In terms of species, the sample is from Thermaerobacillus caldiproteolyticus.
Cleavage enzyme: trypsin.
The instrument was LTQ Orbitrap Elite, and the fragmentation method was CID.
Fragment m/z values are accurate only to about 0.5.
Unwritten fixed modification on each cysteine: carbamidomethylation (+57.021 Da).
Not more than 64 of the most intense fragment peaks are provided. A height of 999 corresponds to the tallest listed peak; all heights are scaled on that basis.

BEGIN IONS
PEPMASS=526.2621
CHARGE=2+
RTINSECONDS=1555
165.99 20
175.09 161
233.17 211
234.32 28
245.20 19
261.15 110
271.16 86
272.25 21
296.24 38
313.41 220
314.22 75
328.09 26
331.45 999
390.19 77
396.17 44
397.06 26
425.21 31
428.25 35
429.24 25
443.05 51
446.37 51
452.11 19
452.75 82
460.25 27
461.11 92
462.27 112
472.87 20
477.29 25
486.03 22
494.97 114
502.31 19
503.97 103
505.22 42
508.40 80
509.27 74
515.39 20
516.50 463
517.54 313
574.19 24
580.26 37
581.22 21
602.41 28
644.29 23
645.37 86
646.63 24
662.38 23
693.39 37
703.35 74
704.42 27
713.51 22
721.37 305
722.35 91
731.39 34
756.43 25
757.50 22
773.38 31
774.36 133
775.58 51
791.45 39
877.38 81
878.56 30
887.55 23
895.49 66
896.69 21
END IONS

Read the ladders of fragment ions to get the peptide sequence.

In neutral form, the 2+ precursor at m/z 526.2621 has a mass of 1050.510 Da.

The y ladder begins at 19.018 (water plus a proton) and is read from the C-terminus:
y1 175.09: +156.07 = R
y3 446.37: +271.28 = possibly D + R (order not shown)
y5 662.38: +216.01 = possibly D + T, or E + S (order not shown)
y6 791.45: +129.07 = E
What remains between the final y ion and the whole peptide (MH+)? 260.07 = possibly E + M, or F + L/I, or L/I + M(+15.99), or P + Y (order not shown)

b series read N-terminus first; origin at a proton (1.007):
b2 261.15: +260.14 = possibly E + M, or F + L/I, or L/I + M(+15.99), or P + Y (order not shown)
b3 390.19: +129.04 = E
b4 477.29: +87.10 = S
b6 721.37: +244.08 = possibly D + E, or F + P, or L/I + M, or M(+15.99) + P (order not shown)
b7 877.38: +156.01 = R
Delta (MH+ - H2O - last b): 156.13 = R

Across the two ladders, b 477.29 to the complement of y 446.37: 128.86 = E
Across the two ladders, b 721.37 to the complement of y 446.37: 115.22 = D

From these steps alone: <260.14>ESEDRR.

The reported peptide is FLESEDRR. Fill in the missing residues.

260.14 = FL (calculated 260.152)
Total: 1050.509 Da calculated, 1050.510 Da from the precursor.

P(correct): 99%
Peak identities:
- 175.09: y1 +R
- 446.37: y3 +DR
- 662.38: y5 +SE
- 791.45: y6 +E
- 396.17: y6++
- 452.75: y7++ +L
- 261.15: b2 +FL
- 390.19: b3 +E
- 477.29: b4 +S
- 721.37: b6 +ED
- 877.38: b7 +R
- 428.25: y3-H2O
- 644.29: y5-H2O
- 645.37: y5-NH3
- 773.38: y6-H2O
- 774.36: y6-NH3
- 703.35: b6-H2O
- 233.17: a2
- 331.45: y5++ or y2
- 704.42: b6-H2O isotope
- 722.35: b6 isotope
- 878.56: b7 isotope